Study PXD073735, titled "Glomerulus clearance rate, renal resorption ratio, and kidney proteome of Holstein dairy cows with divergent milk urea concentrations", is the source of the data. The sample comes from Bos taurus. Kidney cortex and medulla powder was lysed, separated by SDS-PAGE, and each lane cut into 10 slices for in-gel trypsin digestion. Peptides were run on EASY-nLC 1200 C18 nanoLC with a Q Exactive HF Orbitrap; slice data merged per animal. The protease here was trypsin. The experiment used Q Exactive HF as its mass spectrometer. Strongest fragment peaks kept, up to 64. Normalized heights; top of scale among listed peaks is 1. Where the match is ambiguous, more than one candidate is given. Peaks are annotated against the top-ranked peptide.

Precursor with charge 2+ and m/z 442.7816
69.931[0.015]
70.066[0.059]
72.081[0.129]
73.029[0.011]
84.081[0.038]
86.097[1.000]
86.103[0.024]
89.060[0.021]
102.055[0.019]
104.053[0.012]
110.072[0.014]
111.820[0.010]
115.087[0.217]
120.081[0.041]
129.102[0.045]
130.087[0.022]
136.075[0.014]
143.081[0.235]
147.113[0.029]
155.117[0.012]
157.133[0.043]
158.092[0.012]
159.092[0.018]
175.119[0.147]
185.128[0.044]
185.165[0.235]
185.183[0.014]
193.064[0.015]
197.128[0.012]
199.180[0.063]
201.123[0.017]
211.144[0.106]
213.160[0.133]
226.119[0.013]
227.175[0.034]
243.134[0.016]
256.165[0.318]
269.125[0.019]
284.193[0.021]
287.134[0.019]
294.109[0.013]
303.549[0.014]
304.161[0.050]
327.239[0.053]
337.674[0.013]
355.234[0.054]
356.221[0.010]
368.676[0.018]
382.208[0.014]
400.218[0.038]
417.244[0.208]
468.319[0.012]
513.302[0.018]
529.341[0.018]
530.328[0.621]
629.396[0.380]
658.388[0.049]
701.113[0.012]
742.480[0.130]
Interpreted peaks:
- y1 +R, 175.119
- y2 +E, 304.161
- y3 +L, 417.244
- y4 +L, 530.328
- y5 +V, 629.396
- y6 +L, 742.480
- b2 +AA, 143.081
- b3 +L, 256.165
- b4 +V, 355.234
- b5 +L, 468.319
- y1-NH3, 158.092
- y2-NH3, 287.134
- y3-NH3, 400.218
- y4-NH3, 513.302
- a2, 115.087
- a4, 327.239
- internal-AL-CO, 157.133
- internal-AL, 185.128
- internal-LV-CO, 185.165
- internal-LL-CO, 199.180
- internal-LV, 213.160
- internal-LL, 227.175
- internal-LE, 243.134
- Imm-V, 72.081
- Imm-L/I, 86.097
- Imm-E, 102.055
Likeliest peptide: AALVLLER, probability 0.99
Modified residues: none; Monoisotopic mass: 883.5491 Da; Error: -0.5 ppm; Share of listed intensity explained: 85%; Backbone bonds with an ion: 6 of 7; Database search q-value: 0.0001; Source protein: Ribokinase (RBKS, A0AAA9S900); Location: 273-280; Protein's organism: Bos taurus; Precursor neutral mass: 883.549 Da; Residues the ladder does not order: none